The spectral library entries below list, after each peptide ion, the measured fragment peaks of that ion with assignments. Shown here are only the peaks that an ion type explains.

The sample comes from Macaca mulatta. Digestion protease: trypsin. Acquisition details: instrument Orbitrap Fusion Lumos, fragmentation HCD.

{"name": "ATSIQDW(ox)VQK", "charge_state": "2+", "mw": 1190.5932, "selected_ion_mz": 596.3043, "mz_values": [1019.517, 932.484, 819.401, 802.376, 801.387, 691.341, 616.299, 587.785, 558.305, 444.211, 374.241, 357.179, 355.196, 275.173, 258.145, 257.161, 242.114, 173.092, 155.081, 147.113, 145.097, 129.102], "intensity_values": [53, 21, 53, 23, 9, 26, 8, 8, 100, 10, 7, 9, 14, 19, 9, 8, 35, 22, 11, 17, 26, 10], "ion": ["y8", "y7", "y6", "y6-NH3", "y6-H2O", "y5", "b6", "precursor-NH3++", "y4-H2O", "int SIQD", "y3", "int IQD", "b4-H2O", "y2", "y2-NH3", "y2-H2O", "b3-H2O", "b2", "b2-H2O", "y1", "a2", "y1-H2O"]}
Confidence in the match: very likely, 90%